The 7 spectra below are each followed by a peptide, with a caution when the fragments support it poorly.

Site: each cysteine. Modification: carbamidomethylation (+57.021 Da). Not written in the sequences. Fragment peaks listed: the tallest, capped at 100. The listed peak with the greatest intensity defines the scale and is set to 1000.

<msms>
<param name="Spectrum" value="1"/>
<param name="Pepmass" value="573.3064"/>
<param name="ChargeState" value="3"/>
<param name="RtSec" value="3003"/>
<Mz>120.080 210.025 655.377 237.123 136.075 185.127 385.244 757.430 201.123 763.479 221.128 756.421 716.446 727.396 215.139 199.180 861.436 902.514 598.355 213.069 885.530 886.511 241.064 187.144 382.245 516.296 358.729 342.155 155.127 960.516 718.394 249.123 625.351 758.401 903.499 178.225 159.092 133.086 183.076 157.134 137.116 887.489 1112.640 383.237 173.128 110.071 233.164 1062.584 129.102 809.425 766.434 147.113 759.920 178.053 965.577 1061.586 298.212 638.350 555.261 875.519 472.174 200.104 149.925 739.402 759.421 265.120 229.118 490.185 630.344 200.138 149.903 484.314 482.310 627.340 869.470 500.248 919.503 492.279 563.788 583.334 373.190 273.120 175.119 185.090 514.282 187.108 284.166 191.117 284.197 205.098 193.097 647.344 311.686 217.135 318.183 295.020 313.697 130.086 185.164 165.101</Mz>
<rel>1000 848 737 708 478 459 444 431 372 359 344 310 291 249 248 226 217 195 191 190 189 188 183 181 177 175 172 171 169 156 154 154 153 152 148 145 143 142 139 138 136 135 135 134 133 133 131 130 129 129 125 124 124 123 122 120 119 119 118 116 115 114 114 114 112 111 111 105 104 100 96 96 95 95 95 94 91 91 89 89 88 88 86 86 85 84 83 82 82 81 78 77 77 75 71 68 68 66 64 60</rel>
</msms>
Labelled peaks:
110.071 imm H
120.080 imm F
136.075 imm Y
137.116 y1-18
155.127 y1
237.123 a2
265.120 b2
284.166 y2
284.197 int ALV
342.155 int GFH
382.245 y7^2+
383.237 y3
482.310 y4
625.351 y11^2+
718.394 y13-18^2+
727.396 y13^2+
763.479 y7
965.577 y9
1112.640 y10
Proposed peptide: TYGFHFTTPALVVEK[Label:13C(6)15N(2)] (95%)
Elemental formula: C76[13C]6H120N16[15N]2O22
Share of listed intensity explained: 26%

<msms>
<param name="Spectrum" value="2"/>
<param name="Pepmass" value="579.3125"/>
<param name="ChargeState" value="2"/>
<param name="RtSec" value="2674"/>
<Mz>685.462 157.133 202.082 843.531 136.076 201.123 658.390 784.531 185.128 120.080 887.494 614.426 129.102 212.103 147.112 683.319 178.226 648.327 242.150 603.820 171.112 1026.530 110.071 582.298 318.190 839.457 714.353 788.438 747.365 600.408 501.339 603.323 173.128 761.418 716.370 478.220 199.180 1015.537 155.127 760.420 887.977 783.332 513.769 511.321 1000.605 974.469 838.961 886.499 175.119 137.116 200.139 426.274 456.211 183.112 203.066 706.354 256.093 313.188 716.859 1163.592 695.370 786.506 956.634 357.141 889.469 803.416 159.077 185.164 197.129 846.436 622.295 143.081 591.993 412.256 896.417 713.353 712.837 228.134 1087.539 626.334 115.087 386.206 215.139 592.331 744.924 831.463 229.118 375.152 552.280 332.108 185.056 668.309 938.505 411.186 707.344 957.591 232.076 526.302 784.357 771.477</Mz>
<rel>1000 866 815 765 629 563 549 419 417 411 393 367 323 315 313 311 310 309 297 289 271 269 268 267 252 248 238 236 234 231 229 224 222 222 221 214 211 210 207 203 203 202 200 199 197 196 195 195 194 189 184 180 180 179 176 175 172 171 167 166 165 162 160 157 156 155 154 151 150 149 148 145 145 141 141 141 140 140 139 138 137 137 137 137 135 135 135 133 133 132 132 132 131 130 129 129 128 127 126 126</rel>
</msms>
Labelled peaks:
115.087 a2
120.080 imm F
143.081 b2
185.128 y1
412.256 y3
511.321 y4
658.390 y5
771.477 y6
886.499 y7
1015.537 y8
Proposed peptide: AAEDLFVNIR[Label:13C(6)15N(4)] (90%)
Elemental formula: C45[13C]6H82N10[15N]4O16
Share of listed intensity explained: 11%

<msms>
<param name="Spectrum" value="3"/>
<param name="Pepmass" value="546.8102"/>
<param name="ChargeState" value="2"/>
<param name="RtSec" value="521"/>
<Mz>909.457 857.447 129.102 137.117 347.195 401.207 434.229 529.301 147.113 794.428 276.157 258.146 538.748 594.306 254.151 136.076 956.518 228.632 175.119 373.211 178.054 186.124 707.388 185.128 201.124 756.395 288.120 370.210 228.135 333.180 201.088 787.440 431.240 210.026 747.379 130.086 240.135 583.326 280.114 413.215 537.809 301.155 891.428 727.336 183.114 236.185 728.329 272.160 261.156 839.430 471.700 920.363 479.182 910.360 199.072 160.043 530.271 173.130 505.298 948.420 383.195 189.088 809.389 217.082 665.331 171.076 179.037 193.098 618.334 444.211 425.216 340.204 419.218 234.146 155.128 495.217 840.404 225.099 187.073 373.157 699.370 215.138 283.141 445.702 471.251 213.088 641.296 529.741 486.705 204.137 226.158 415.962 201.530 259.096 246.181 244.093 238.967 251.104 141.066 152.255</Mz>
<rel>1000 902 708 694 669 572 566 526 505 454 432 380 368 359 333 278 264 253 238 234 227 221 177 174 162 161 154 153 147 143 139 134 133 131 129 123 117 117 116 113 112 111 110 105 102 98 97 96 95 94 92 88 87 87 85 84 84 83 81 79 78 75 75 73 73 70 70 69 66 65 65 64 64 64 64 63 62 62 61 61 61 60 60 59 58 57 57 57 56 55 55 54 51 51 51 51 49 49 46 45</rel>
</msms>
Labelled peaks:
185.128 y1
236.185 b2
370.210 y3
537.809 prec-18^2+
699.370 y6
756.395 y7
839.430 y8-18
840.404 y8-17
857.447 y8
956.518 y9
Proposed peptide: K[Label:13C(6)15N(2)]VTGTLDANR[Label:13C(6)15N(4)] (85%) or another sequence or form (15%)
Elemental formula: C32[13C]12H79N9[15N]6O16
Share of listed intensity explained: 12%

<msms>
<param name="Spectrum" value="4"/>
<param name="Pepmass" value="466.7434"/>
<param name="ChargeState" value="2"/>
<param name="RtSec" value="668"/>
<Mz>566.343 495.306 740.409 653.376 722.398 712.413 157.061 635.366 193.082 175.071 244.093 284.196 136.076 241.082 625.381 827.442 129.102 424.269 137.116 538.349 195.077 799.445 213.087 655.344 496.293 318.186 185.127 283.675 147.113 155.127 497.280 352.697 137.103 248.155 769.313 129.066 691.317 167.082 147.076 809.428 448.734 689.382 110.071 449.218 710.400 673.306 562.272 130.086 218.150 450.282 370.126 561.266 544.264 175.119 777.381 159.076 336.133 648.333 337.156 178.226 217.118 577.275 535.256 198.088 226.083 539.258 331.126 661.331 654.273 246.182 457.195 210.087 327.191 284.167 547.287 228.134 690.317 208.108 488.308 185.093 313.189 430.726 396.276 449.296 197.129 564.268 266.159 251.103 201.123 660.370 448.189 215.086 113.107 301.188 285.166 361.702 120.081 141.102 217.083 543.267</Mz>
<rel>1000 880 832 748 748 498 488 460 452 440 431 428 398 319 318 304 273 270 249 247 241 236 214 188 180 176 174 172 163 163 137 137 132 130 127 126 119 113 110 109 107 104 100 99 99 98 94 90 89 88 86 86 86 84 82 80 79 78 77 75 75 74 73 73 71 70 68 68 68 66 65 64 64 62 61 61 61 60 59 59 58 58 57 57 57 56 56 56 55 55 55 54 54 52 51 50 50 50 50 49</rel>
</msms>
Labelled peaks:
159.076 int AS
175.071 y2-18
193.082 y2
248.155 b5^2+
283.675 b6^2+
313.189 int AAVA
318.186 b7-18^2+
327.191 b7^2+
361.702 b8-18^2+
396.276 a4
424.269 b4
495.306 b5
538.349 a6
566.343 b6
625.381 a7
635.366 b7-18
653.376 b7
712.413 a8
722.398 b8-18
740.409 b8
799.445 a9
809.428 b9-18
827.442 b9
Proposed peptide: [Delta:H(2)C(2)]-RAAVAASSSS (65%) or another sequence or form (35%)

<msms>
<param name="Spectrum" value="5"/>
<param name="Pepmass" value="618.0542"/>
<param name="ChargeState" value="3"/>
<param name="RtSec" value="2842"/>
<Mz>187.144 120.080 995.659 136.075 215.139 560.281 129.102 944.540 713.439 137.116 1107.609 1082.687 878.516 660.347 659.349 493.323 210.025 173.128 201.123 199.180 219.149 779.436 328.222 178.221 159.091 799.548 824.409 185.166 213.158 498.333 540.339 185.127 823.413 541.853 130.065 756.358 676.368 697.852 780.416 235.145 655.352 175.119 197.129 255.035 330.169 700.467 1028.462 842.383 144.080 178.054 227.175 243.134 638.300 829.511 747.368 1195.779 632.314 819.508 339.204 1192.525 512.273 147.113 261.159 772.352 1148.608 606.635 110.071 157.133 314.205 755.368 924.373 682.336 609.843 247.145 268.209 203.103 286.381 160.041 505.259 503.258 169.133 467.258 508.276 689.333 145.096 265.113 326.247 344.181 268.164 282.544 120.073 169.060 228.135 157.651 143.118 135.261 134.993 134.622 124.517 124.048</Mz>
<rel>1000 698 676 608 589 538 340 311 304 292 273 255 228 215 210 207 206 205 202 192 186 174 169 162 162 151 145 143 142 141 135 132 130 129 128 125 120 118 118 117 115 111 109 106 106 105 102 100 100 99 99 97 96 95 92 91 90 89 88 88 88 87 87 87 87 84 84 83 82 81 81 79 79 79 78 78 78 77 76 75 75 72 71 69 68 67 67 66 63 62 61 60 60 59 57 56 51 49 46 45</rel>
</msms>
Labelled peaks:
137.116 y1-18
187.144 a2
197.129 b2-18
215.139 b2
268.209 y2
314.205 int IVT
328.222 b3
330.169 int VTE
339.204 int PQI
344.181 int TEL
493.323 y4
498.333 y9^2+
541.853 y10^2+
700.467 y6
713.439 y13^2+
799.548 y7
819.508 y15^2+
995.659 y9
1082.687 y10
1195.779 y11
Proposed peptide: TIIVTELSPVVAK[Label:13C(6)15N(2)]PQIK[Label:13C(6)15N(2)] (99%)
Elemental formula: C73[13C]12H150N16[15N]4O24
Share of listed intensity explained: 31%

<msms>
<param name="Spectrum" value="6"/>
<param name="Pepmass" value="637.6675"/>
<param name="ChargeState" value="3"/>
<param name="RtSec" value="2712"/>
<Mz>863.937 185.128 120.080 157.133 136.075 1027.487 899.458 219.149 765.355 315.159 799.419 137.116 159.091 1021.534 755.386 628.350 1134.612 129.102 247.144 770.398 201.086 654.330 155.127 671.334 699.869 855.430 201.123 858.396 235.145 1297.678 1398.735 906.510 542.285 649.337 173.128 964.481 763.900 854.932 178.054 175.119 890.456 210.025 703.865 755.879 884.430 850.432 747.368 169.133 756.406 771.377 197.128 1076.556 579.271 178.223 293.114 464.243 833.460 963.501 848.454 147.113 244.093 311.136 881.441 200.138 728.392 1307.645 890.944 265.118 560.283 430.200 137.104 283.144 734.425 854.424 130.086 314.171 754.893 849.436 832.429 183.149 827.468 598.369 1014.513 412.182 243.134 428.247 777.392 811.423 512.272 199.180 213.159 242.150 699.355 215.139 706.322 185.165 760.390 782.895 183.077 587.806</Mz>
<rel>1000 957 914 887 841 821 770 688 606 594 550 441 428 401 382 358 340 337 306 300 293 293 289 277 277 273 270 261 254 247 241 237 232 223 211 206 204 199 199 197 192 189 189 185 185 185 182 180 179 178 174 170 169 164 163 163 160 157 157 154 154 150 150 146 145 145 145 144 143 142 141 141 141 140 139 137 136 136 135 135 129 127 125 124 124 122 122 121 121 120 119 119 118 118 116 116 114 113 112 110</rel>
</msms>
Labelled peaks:
136.075 imm Y
137.116 y1-18
155.127 y1
157.133 a2
183.077 int AE-18
185.128 b2
201.086 int AE
244.093 int EN
265.118 int TY
314.171 b3
315.159 y2
428.247 y3
542.285 y4
649.337 y10^2+
671.334 y5
699.869 y11^2+
754.893 y12-18^2+
755.386 y12-17^2+
763.900 y12^2+
770.398 y6
777.392 b7
799.419 y13^2+
854.932 y14-18^2+
855.430 y14-17^2+
863.937 y14^2+
890.456 b8
890.944 y15-17^2+
899.458 y15^2+
906.510 y7
1021.534 y8
1134.612 y9
1297.678 y10
1398.735 y11
Proposed peptide: LAEAQTYLDK[Label:13C(6)15N(2)]VENICK[Label:13C(6)15N(2)] (99%)
Elemental formula: C70[13C]12H135N17[15N]4O28S
Share of listed intensity explained: 46%

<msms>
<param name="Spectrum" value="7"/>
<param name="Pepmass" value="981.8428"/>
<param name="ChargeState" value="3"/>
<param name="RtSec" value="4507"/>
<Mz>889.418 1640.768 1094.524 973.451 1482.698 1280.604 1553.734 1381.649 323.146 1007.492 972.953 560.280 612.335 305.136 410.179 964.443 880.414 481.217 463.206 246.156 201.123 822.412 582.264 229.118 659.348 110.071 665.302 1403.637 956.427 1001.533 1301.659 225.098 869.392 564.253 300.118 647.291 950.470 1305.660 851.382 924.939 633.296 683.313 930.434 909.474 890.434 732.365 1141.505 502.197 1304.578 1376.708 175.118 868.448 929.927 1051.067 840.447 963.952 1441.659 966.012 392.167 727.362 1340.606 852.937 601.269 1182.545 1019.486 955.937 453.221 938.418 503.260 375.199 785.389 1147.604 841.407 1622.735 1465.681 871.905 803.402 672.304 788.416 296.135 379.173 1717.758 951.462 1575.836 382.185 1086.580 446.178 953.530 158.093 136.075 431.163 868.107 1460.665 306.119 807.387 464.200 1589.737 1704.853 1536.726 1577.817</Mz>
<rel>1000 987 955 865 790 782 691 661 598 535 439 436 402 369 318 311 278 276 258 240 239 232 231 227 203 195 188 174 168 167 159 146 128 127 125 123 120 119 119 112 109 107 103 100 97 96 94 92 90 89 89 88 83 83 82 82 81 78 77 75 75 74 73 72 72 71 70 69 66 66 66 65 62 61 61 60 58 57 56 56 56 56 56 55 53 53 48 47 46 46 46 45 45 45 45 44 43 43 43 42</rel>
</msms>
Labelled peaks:
110.071 imm H
201.123 a2
229.118 b2
612.335 y6
727.362 y7
788.416 y16^2+
840.447 y8
852.937 y17^2+
868.107 y26^3+
868.448 y26^3+ isotope
909.474 y18^2+
953.530 y9
966.012 y19^2+
1001.533 y20^2+
1051.067 y21^2+
1086.580 y22^2+
1147.604 y11
1301.659 y26^2+
1305.660 y13
1376.708 y14
1575.836 y16
1704.853 y17
Proposed peptide: DLLPSDMAVALLEAQAGTGHIIDPATSAR[Label:13C(6)15N(4)] (90%)
Elemental formula: C120[13C]6H209N31[15N]4O43S
Share of listed intensity explained: 14%

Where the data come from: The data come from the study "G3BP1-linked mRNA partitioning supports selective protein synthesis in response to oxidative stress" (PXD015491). Source species: Homo sapiens. The study asks how the stress granule nucleator G3BP1 partitions mRNAs and proteins under arsenite-induced oxidative stress in prostate cancer PC-3 cells. For proteomics, APEX proximity labelling compared heavy SILAC cells expressing APEX-G3BP1 with light SILAC cells expressing empty APEX vector, with or without arsenite. Biotinylated proteins were pulled down with streptavidin and the light and heavy samples were mixed per run. The sample: strain: PC-3; material: cells; extract: streptavidin pull-down of APEX-biotinylated proteins; silac mix: light empty-vector APEX control and heavy APEX-G3BP1. Peptides were produced with trypsin as the protease. Mass spectrometer: Orbitrap Fusion Lumos. Fragmentation method: HCD.